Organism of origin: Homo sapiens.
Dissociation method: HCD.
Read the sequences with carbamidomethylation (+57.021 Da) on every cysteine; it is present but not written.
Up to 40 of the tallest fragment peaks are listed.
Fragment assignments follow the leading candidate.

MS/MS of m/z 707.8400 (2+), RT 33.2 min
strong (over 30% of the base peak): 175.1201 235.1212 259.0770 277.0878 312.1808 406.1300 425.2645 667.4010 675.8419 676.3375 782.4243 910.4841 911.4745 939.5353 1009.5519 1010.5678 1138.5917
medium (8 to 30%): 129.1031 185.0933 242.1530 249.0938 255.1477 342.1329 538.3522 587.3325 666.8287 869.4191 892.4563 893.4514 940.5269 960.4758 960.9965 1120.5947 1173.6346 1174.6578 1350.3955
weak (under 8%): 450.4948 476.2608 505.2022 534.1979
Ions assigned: y1 (175.1201), a2 (249.0938), b2-18 (259.0770), b2 (277.0878), y2 (312.1808), b3-64 (342.1329), b3 (406.1300), y3 (425.2645), b4 (505.2022), y4 (538.3522), y5 (667.4010), parent-64^2 (675.8419), parent-64^2 iso1 (676.3375), y6 (782.4243), y7-17 (893.4514), y7 (910.4841), y8 (1009.5519), y9-18 (1120.5947), y9 (1138.5917)
Interpretation: M(+15.99)EEVQDELIHR
Match probability: 0.99
Precursor mass error: +6.8 ppm; Intensity explained: 69%; Cleavages seen: 9 of 10; From protein: Epidermal growth factor receptor kinase substrate 8 (EPS8, Q12929); Protein positions: 687-697; Species: Homo sapiens